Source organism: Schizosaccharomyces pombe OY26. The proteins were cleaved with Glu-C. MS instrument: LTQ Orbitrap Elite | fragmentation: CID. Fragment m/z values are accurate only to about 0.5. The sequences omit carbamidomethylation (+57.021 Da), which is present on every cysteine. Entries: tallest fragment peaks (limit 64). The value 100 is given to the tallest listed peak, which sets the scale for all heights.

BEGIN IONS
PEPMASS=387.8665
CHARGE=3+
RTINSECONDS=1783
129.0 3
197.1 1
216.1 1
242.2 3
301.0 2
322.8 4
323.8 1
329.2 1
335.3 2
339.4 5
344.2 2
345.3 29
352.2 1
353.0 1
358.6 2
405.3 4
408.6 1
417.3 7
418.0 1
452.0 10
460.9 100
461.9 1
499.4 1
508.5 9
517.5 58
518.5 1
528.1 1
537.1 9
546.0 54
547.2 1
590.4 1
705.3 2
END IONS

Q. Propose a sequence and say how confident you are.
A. AGISKDGQTRE
Confidence in the match: 0.99
Other candidates: none in contention

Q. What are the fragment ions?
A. 405.3 y3 | 417.3 y7^2 | 460.9 y8^2 | 517.5 y9^2 | 345.3 y9^3 | 546.0 y10^2 | 129.0 b2 | 242.2 b3 | 344.2 y6-H2O^2 | 452.0 y8-H2O^2 | 537.1 y10-H2O^2

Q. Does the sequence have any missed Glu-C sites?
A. It has none.

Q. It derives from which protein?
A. Elongation factor 1-alpha-A (tef101, P0CT53), residues 125 to 135 (shared; other genes: 1).